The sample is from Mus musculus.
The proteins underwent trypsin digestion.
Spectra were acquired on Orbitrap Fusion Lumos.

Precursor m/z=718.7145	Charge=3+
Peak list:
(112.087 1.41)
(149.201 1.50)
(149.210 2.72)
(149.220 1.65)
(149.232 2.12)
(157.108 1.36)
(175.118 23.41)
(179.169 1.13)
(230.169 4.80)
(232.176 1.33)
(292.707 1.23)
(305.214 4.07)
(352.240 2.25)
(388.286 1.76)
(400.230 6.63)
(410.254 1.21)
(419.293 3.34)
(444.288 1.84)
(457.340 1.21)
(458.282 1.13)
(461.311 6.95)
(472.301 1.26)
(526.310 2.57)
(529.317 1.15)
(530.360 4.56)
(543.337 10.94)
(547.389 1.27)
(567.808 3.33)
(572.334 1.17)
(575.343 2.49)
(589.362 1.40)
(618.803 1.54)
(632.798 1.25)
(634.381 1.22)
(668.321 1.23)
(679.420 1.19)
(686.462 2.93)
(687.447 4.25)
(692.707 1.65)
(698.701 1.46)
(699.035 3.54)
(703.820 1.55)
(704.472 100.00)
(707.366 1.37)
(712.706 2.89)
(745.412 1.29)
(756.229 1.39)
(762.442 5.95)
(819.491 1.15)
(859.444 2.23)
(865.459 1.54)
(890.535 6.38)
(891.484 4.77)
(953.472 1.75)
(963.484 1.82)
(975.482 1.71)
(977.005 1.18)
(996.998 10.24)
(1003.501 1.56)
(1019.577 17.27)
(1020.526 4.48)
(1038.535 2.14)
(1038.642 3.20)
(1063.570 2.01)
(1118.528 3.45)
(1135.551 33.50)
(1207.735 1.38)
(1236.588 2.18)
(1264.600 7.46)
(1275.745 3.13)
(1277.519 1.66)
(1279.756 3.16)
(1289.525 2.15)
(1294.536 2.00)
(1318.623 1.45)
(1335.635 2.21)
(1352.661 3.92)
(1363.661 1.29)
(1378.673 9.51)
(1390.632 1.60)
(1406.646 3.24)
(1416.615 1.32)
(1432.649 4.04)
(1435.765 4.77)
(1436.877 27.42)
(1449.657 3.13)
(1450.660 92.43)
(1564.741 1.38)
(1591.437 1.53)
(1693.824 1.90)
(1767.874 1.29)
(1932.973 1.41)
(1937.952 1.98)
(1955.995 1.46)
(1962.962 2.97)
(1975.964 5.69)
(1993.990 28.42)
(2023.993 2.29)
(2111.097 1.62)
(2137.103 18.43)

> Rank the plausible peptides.
1. [TMTpro]-RTAEEEDEADPK[TMTpro]R (0.99)

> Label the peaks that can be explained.
112.087 = imm R-NH3, 157.108 = y1-H2O, 175.118 = y1, 305.214 = tag ion, 410.254 = y4(2+), 461.311 = b1, 530.360 = internal PK[TMTpro], 567.808 = y7(2+), 632.798 = b8(2+), 668.321 = b9(2+), 686.462 = y3-H2O, 687.447 = y3-NH3, 704.472 = y3, 712.706 = p-H2O(3+), 745.412 = b4-NH3, 762.442 = b4, 819.491 = y4, 890.535 = y5, 891.484 = b5, 1003.501 = b6-NH3, 1019.577 = y6, 1020.526 = b6, 1118.528 = b7-NH3, 1135.551 = b7, 1264.600 = b8, 1335.635 = b9, 1432.649 = b10-H2O, 1450.660 = b10, 1693.824 = y12, 1962.962 = b12-NH3